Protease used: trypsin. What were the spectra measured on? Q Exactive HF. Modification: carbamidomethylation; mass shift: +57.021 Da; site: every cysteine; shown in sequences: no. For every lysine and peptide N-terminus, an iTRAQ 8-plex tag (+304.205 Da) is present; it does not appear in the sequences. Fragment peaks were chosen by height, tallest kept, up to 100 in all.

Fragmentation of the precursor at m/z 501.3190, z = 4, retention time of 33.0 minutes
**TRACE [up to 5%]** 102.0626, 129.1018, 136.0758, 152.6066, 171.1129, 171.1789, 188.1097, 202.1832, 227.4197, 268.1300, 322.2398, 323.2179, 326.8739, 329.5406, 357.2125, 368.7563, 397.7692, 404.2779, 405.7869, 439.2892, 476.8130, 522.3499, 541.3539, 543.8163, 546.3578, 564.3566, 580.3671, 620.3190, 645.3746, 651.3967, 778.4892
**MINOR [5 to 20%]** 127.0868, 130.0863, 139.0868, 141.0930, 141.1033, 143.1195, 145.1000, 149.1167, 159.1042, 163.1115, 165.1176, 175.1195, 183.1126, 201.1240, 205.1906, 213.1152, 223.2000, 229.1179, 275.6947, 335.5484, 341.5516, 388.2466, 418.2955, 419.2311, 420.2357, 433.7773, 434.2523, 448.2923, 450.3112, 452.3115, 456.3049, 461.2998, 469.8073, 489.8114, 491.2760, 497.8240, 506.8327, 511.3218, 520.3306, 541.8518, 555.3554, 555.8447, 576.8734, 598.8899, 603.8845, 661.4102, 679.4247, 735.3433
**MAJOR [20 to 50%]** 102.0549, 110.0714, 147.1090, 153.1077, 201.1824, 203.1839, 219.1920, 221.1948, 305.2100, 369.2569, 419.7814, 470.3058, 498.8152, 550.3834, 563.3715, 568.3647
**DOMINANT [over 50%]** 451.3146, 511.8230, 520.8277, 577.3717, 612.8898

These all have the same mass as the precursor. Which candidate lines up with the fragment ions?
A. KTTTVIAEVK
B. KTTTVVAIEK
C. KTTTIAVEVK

C, i.e. KTTTIAVEVK. In terms of matched b and y ions, the counts are 8 for A, 6 for B and 11 for C.

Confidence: 99%
Peak assignments: 102.05 imm(E), 171.11 int AV, 201.12 int VE-CO, 229.12 int VE, 275.69 y2++, 305.21 tag ion, 369.26 b1++, 419.78 b2++, 451.31 y1, 461.30 b3-H2O++, 470.31 b3++, 511.82 b4-H2O++, 520.83 b4++, 550.38 y2, 568.36 b5-H2O++, 577.37 b5++, 603.88 b6-H2O++, 612.89 b6++, 661.41 y3-H2O, 679.42 y3, 778.49 y4